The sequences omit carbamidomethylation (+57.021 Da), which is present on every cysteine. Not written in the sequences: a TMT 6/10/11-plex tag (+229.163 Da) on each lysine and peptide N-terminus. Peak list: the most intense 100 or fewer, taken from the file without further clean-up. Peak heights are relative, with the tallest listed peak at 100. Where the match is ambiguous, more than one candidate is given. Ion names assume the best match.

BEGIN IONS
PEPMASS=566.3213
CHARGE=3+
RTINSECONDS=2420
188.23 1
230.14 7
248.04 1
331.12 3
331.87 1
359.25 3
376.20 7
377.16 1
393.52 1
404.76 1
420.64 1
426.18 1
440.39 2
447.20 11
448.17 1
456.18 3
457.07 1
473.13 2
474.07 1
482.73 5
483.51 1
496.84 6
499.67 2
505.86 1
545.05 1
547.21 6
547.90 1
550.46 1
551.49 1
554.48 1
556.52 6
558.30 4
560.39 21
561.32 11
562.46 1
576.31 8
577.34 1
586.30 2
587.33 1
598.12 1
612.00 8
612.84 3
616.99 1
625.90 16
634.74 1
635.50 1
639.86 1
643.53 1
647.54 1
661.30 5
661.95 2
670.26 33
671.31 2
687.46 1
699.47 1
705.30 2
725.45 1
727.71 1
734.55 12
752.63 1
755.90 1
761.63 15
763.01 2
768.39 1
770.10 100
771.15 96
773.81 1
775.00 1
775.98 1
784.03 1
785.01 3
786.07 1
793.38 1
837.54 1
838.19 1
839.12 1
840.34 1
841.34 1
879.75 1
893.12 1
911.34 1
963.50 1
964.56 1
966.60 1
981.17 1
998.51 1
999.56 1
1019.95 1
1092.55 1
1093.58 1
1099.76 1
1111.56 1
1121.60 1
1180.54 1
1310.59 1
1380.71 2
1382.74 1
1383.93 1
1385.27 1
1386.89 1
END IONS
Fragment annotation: 331.12 = a1, 376.20 = y1, 377.16 = y1 13C, 447.20 = y2, 448.17 = y2 13C, 547.21 = y8-H2O 2+, 556.52 = y8 2+, 560.39 = prec-H2O 3+, 576.31 = y3, 577.34 = y3 13C, 586.30 = b3, 587.33 = b3 13C, 625.90 = b9 2+, 670.26 = y10 2+
Interpretation: ENLISALEEAK and a sodium ion in place of a proton (+21.982 Da), position not fixed by the fragments
Estimated confidence: highly likely
Protein: Trifunctional purine biosynthetic protein adenosine-3 (GART, P22102)
Residues: 394-404
Observed mass: 1695.942 Da

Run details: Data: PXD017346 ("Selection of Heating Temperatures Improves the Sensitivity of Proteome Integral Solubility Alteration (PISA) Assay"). This one is from Homo sapiens. Lysates reduced (TCEP), alkylated (iodoacetamide), SP3 on-bead Lys-C/trypsin digestion, TMT labelling, pooling, high-pH reversed-phase fractionation into 24 fractions; LC-MS/MS with FAIMS on Orbitrap Fusion. The sample: material: cell line lysate. Proteolytic enzyme: trypsin. MS instrument: Orbitrap Fusion | fragmentation: CID. Fragment tolerance: 0.5 m/z.